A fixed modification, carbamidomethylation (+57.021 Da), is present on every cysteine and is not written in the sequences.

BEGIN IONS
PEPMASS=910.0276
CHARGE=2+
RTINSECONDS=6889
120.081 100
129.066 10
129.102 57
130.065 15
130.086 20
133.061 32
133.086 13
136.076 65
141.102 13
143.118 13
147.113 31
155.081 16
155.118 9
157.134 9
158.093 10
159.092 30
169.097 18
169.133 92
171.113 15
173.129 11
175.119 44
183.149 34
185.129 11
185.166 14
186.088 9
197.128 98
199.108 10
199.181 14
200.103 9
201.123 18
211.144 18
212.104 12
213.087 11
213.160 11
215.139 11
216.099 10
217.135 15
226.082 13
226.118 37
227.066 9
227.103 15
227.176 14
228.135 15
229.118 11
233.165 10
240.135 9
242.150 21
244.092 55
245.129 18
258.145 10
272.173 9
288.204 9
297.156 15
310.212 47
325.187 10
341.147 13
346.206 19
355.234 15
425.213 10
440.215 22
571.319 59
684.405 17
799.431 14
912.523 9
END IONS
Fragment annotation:
147.113 y1 +K
346.206 y3 +AQ
571.319 y5 +PQ
684.405 y6 +L
799.431 y7 +D
912.523 y8 +L
244.092 b2 +DQ
341.147 b3 +P
440.215 b4 +V
129.102 y1-H2O
130.086 y1-NH3
258.145 y2-NH3
226.082 b2-H2O
227.066 b2-NH3
216.099 a2
297.156 internal-PQA
310.212 internal-PVI
325.187 internal-QPV
355.234 internal-ILQ
425.213 internal-PQAQ
Putative peptide: DQPVILQLLDLPQAQK - 90%
Theoretical neutral mass: 1818.0251 Da; Mass error: +8.5 ppm

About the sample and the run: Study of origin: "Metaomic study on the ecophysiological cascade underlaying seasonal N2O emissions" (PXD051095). Long-term metaproteomics, resolved with metagenomes, was combined with ex situ kinetic tests to study the ecophysiology of a nitrous oxide (N2O)-emitting wastewater treatment plant community across seasons. The aim was to find the environmental and operational triggers of nitrification imbalance that lead to N2O emissions. Runs are activated sludge biomass samples collected over time. Experimental condition: organism: wastewater treatment plant microbial community; extract: total protein, tryptic peptides. Proteolysis was carried out with trypsin. Run on Q Exactive Plus, fragmented with HCD.